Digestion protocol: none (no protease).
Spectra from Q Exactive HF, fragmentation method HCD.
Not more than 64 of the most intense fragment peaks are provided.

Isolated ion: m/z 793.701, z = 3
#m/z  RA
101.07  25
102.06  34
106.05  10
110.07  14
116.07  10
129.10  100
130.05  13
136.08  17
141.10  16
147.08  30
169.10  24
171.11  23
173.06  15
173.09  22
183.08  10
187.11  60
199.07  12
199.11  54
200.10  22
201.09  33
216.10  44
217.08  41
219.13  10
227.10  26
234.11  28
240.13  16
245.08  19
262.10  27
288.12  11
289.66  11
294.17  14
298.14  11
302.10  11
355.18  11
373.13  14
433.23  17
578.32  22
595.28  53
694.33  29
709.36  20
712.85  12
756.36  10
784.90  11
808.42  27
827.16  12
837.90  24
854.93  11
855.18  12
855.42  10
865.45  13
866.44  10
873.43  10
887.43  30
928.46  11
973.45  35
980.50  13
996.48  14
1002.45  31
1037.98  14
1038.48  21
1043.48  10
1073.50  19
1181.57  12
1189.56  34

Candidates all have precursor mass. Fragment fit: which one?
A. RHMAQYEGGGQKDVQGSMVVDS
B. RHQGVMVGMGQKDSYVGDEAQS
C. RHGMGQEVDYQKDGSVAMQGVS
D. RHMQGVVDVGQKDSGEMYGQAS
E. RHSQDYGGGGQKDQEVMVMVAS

RHQGVMVGMGQKDSYVGDEAQS, choice B. b and y ions with a match: 3 for A, 19 for B, 3 for C, 7 for D and 3 for E.

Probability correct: 99%
Identified fragments: 106.05 [y(1)], 234.11 [y(2)], 294.17 [b(2)], 578.32 [b(5)], 289.66 [b(5)(2+)], 709.36 [b(6)], 355.18 [b(6)(2+)], 808.42 [b(7)], 865.45 [b(8)], 433.23 [b(8)(2+)], 996.48 [b(9)], 1181.57 [b(11)], 712.85 [b(13)(2+)], 756.36 [b(14)(2+)], 837.90 [b(15)(2+)], 887.43 [b(16)(2+)], 973.45 [b(18)(2+)], 1037.98 [b(19)(2+)], 1073.50 [b(20)(2+)], 216.10 [y(2)-18], 217.08 [y(2)-17], 288.12 [y(3)-17], 302.10 [int(GDE)], 101.07 [Q immonium], 102.06 [E immonium], 110.07 [H immonium], 136.08 [Y immonium], 1038.48 [b(19)(2+) isotope]